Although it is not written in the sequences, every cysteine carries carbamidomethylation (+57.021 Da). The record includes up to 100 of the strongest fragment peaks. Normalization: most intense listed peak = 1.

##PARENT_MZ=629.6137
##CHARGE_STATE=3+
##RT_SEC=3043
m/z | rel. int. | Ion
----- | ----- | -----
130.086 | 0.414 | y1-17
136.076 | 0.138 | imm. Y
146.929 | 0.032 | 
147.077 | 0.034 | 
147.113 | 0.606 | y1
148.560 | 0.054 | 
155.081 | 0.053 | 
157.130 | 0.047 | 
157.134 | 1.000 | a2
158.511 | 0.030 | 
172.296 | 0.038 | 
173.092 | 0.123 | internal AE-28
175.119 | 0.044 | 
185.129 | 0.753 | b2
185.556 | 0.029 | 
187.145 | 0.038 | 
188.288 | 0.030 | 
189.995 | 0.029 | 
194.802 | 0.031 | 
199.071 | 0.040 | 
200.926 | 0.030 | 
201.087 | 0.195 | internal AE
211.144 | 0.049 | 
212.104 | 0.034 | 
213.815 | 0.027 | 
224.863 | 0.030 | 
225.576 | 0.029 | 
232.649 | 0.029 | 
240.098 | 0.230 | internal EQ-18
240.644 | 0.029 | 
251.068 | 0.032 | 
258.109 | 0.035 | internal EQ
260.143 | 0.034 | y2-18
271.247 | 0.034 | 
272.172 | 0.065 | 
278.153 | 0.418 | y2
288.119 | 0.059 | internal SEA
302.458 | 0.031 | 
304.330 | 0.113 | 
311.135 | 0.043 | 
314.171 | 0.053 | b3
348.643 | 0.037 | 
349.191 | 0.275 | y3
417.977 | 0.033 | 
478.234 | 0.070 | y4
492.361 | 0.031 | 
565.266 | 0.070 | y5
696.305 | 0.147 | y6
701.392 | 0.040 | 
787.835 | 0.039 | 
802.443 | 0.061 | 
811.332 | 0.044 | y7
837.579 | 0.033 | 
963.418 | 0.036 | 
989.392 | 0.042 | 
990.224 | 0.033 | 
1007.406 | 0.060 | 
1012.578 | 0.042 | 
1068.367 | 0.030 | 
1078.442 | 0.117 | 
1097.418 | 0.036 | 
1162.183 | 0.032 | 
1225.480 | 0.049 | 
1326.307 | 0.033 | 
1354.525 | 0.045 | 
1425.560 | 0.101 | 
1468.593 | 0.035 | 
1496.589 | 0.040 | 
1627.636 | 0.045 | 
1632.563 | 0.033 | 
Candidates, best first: {"LAEQAERYDDMSEAMK": 0.99}
Formula: C77H123N21O30S2
Theoretical neutral mass: 1885.8186 Da
Cleavages seen: 9 of 15
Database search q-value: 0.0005
Observed mass: 1885.819 Da
Order not fixed by the main ion series: L1-A2, Q4-D9

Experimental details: Digestion enzyme: trypsin. For these measurements the instrument was Q Exactive.